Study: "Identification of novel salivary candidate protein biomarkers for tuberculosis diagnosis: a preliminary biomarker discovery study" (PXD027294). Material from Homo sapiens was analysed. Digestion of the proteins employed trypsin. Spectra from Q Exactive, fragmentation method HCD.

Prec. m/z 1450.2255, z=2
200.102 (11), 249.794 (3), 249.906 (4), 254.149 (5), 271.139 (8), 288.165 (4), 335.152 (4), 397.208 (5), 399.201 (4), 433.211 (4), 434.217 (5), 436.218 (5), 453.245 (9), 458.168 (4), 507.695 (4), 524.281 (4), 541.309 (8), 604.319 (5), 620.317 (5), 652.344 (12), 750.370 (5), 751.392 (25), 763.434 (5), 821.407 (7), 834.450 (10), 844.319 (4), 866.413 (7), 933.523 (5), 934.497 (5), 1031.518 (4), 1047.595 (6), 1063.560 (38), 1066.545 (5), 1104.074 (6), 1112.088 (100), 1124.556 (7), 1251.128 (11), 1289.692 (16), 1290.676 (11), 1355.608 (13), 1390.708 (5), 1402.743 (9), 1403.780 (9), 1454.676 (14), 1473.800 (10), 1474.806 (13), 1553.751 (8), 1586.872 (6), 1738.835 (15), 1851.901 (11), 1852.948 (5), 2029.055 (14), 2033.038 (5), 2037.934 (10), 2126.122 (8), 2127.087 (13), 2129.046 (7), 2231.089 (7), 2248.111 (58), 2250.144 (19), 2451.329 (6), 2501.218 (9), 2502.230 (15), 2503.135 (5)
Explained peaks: y2 335.15 | y3 434.22 | y5 604.32 | y6 751.39 | y7 866.41 | y9 1066.55 | y11 1355.61 | y12 1454.68 | y13 1553.75 | y15 1738.84 | y16 1851.90 | y18 2037.93 | y20 2248.11 | y20 2+ 1124.56 | y23 2501.22 | y23 2+ 1251.13 | b2 200.10 | b3 271.14 | b4 399.20 | b7 652.34 | y20-NH3 2231.09 | b11-NH3 1031.52 | int. PGV 254.15 | int. PLGE 397.21 | int. LDFG 433.21 | y23 isotope 2502.23
Peptide matches:
1) AQAQPGVPLGELGQVVEC[Carbamidomethyl]SLDFGLVC[Carbamidomethyl]R	0.99
Modified residues: carbamidomethylation on C18 and carbamidomethylation on C26
Error: -0.1 ppm
Share of listed intensity explained: 41%
Backbone bonds with an ion: 16 of 26
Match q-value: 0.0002
Protein match: Mucin-5B (MUC5B, Q9HC84)
Organism: Homo sapiens
Observed mass: 2898.436 Da